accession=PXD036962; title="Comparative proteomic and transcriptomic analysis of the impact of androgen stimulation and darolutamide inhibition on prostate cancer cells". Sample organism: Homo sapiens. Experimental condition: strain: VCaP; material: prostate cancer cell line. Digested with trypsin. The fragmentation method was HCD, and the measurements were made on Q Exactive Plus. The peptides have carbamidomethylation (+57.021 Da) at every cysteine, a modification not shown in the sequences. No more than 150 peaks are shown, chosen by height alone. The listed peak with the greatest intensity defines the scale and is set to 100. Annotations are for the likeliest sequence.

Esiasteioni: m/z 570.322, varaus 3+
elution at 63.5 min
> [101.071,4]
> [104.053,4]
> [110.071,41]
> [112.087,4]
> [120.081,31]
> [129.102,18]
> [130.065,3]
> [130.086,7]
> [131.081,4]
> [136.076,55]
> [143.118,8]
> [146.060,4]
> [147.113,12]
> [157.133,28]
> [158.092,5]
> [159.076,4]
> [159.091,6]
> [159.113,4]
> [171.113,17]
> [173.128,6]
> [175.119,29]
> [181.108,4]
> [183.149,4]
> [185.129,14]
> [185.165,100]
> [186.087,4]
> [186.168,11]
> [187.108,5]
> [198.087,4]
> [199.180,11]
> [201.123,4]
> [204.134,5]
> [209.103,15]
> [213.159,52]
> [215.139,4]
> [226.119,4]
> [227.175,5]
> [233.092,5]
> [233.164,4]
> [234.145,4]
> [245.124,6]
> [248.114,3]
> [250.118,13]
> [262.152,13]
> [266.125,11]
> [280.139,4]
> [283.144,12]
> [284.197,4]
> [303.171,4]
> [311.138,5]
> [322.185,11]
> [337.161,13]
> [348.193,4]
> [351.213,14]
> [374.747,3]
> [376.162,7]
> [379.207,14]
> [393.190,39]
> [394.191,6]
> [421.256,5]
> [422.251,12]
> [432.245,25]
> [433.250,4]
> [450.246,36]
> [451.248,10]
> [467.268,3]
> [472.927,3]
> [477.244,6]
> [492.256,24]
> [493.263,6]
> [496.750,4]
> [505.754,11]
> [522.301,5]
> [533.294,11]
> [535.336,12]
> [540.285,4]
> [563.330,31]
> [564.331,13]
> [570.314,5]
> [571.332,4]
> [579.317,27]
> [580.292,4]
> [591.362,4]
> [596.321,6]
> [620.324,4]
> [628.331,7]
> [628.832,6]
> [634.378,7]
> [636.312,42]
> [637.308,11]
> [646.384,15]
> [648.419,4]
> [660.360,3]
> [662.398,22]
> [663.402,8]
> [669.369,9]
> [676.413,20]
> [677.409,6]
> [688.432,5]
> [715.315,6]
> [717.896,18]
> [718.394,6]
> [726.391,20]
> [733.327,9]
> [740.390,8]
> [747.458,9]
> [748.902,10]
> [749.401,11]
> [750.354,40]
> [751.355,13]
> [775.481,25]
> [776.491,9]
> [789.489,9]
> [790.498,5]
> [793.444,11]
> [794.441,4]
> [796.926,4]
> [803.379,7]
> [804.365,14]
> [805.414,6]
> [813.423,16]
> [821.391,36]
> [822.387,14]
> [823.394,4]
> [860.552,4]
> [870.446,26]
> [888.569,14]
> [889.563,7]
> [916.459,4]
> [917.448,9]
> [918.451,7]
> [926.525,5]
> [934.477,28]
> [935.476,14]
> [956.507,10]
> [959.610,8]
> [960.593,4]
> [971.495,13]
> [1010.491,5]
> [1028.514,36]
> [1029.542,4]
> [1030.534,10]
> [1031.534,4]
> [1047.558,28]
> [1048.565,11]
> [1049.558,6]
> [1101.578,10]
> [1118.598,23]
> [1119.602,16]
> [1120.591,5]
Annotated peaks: 175.119 -> y1 +R, 262.152 -> y2 +S, 393.190 -> y3 +M, 492.256 -> y4 +V, 636.312 -> y6 +GS, 750.354 -> y7 +N, 821.391 -> y8 +A, 934.477 -> y9 +L, 1047.558 -> y10 +L, 1118.598 -> y11 +A, 628.331 -> y12++ +H, 748.902 -> y15++ +LGA, 213.159 -> b2 +VL, 591.362 -> b6, 662.398 -> b7 +A, 775.481 -> b8 +L, 888.569 -> b9 +L, 959.610 -> b10 +A, 158.092 -> y1-NH3, 245.124 -> y2-NH3, 376.162 -> y3-NH3, 733.327 -> y7-NH3, 803.379 -> y8-H2O, 804.365 -> y8-NH3, 916.459 -> y9-H2O, 917.448 -> y9-NH3, 1029.542 -> y10-H2O, 1030.534 -> y10-NH3, 1101.578 -> y11-NH3, 740.390 -> y15-NH3++, 796.926 -> y16-NH3++, 185.165 -> a2, 143.118 -> int. LG-CO, 157.133 -> int. AL-CO, 159.113 -> int. SV-CO, 171.113 -> int. LG, 181.108 -> int. AH-CO, 185.129 -> int. AL, 186.087 -> int. AN, 187.108 -> int. SV, 199.180 -> int. LL-CO, 209.103 -> int. AH, 227.175 -> int. LL, 266.125 -> int. GAH, 280.139 -> int. AHA, 284.197 -> int. LLG, 322.185 -> int. HAL, 337.161 -> int. GAHA, 379.207 -> int. LGAH, 104.053 -> M immonium, 110.071 -> H immonium, 112.087 -> R-NH3 immonium, 186.168 -> a2 13C, 394.191 -> y3 13C, 493.263 -> y4 13C, 628.832 -> y12++ 13C, 663.402 -> b7 13C, 749.401 -> y15++ 13C, 751.355 -> y7 13C, 776.491 -> b8 13C, 918.451 -> y9-NH3 13C, 935.476 -> y9 13C, 1031.534 -> y10-NH3 13C, 1048.565 -> y10 13C, 1119.602 -> y11 13C
Assignment: VLLGAHALLANGSVMSR (confidence 99%)
Formula: C74H129N23O21S | Share of listed intensity explained: 54% | Cleavages seen: 12 of 16 | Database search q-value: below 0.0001 | Protein: Translation initiation factor eIF2B subunit delta (EIF2B4, Q9UI10) | Position in protein: 401-417 | Protein's organism: Homo sapiens | Precursor neutral mass: 1707.944 Da | Order not shown by the fragments: V1-L2, L3-A5, G12-S13